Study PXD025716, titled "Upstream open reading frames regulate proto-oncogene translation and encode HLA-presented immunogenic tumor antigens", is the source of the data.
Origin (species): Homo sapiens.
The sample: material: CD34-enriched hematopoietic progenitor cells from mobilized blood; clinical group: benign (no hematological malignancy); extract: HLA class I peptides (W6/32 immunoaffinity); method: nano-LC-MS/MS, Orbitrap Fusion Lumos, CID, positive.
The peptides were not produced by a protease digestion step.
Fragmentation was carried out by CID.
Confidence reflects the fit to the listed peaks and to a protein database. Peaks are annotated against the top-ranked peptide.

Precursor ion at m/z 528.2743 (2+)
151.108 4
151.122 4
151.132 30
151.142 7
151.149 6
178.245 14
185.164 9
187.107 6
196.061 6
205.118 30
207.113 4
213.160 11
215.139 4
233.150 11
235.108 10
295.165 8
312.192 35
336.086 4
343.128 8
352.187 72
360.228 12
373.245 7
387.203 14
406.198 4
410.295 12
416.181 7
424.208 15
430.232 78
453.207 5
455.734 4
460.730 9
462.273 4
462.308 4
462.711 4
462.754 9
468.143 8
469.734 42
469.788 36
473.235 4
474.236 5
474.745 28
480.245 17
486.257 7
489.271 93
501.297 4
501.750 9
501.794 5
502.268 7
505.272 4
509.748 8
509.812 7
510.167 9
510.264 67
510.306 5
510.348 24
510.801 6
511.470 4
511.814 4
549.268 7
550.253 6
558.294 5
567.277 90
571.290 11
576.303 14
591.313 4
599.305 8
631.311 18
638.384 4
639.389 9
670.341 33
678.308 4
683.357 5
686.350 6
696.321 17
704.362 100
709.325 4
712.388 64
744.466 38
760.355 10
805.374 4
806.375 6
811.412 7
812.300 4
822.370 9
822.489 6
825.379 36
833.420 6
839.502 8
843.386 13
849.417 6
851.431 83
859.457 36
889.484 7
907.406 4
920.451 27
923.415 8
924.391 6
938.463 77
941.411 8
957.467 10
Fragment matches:
- 205.12: y2
- 352.19: y3
- 480.25: y4
- 567.28: y5
- 696.32: y6
- 843.39: y7
- 213.16: b2
- 360.23: b3
- 489.27: b4
- 576.30: b5
- 704.36: b6
- 851.43: b7
- 938.46: b8
- 187.11: y2-H2O
- 549.27: y5-H2O
- 550.25: y5-NH3
- 678.31: y6-H2O
- 825.38: y7-H2O
- 558.29: b5-H2O
- 686.35: b6-H2O
- 833.42: b7-H2O
- 920.45: b8-H2O
- 185.16: a2
- 207.11: int. FS-CO
- 235.11: int. FS
Potential peptides:
#1 VLFESQFSV (almost certain, 99%)
Theoretical neutral mass: 1054.5335 Da; Share of listed intensity explained: 44%; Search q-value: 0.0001; Organism: Homo sapiens; Precursor neutral mass: 1054.534 Da; Order not fixed by the main ion series: V1-L2
Probably mixed in: ALSEMVEYI (2+), giving y2 295.17, y3 424.21, b6 631.31, b7 760.36, b8 923.42